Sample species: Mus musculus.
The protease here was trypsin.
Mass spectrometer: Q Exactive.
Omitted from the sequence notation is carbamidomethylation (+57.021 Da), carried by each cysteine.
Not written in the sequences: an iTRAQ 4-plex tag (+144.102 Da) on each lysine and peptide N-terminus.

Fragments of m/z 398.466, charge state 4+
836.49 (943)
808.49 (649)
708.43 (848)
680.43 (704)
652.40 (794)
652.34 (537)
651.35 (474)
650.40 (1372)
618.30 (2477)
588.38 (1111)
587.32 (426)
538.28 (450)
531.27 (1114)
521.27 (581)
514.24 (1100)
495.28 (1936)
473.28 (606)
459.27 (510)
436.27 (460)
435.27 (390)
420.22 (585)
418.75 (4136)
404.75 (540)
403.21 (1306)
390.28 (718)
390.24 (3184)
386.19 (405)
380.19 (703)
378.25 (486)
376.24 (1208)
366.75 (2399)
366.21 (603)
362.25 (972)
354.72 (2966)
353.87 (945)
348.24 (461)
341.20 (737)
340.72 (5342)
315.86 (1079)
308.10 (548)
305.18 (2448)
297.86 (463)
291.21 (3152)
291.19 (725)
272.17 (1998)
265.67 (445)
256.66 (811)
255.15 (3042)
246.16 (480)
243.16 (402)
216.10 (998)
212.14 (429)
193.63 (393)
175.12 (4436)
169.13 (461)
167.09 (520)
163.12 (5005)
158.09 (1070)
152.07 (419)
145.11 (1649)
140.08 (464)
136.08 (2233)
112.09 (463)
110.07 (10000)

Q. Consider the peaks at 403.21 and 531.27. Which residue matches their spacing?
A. The peaks are 128.06 apart, matching glutamine (Q) with residue mass 128.06.

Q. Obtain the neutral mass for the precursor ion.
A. Mass (neutral) 1589.835 Da, computed as (m/z − 1.00728) × 4.

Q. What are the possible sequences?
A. GRPGPVAGHSQMPR
Confidence: near certain

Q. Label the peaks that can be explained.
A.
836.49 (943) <b8>
808.49 (649) <a8>
708.43 (848) <b6>
680.43 (704) <a6>
652.40 (794) <?>
652.34 (537) <?>
651.35 (474) <?>
650.40 (1372) <?>
618.30 (2477) <y5>
588.38 (1111) <?>
587.32 (426) <?>
538.28 (450) <?>
531.27 (1114) <y4>
521.27 (581) <?>
514.24 (1100) <y4-NH3>
495.28 (1936) <b4-NH3>
473.28 (606) <?>
459.27 (510) <?>
436.27 (460) <?>
435.27 (390) <?>
420.22 (585) <?>
418.75 (4136) <b8^2>
404.75 (540) <?>
403.21 (1306) <y3>
390.28 (718) <?>
390.24 (3184) <b7^2>
386.19 (405) <y3-NH3>
380.19 (703) <?>
378.25 (486) <?>
376.24 (1208) <?>
366.75 (2399) <?>
366.21 (603) <?>
362.25 (972) <?>
354.72 (2966) <b6^2>
353.87 (945) <?>
348.24 (461) <?>
341.20 (737) <b2-NH3>
340.72 (5342) <?>
315.86 (1079) <?>
308.10 (548) <?>
305.18 (2448) <b5^2>
297.86 (463) <?>
291.21 (3152) <?>
291.19 (725) <?>
272.17 (1998) <y2>
265.67 (445) <?>
256.66 (811) <b4^2>
255.15 (3042) <y2-NH3>
246.16 (480) <?>
243.16 (402) <?>
216.10 (998) <internal SQ>
212.14 (429) <?>
193.63 (393) <?>
175.12 (4436) <y1>
169.13 (461) <?>
167.09 (520) <?>
163.12 (5005) <?>
158.09 (1070) <y1-NH3>
152.07 (419) <?>
145.11 (1649) <tag ion>
140.08 (464) <?>
136.08 (2233) <?>
112.09 (463) <imm. R-NH3>
110.07 (10000) <imm. H>

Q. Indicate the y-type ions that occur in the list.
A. y1, y2, y3, y4 and y5.

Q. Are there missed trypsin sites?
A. Zero.

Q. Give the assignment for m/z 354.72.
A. The ion at m/z 354.72 is b6^2, corresponding to the first 6 residues (GRPGPV), charge 2+.

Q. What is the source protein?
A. Protein transport protein Sec31A (Sec31a, Q3UPL0), residues 811 to 824.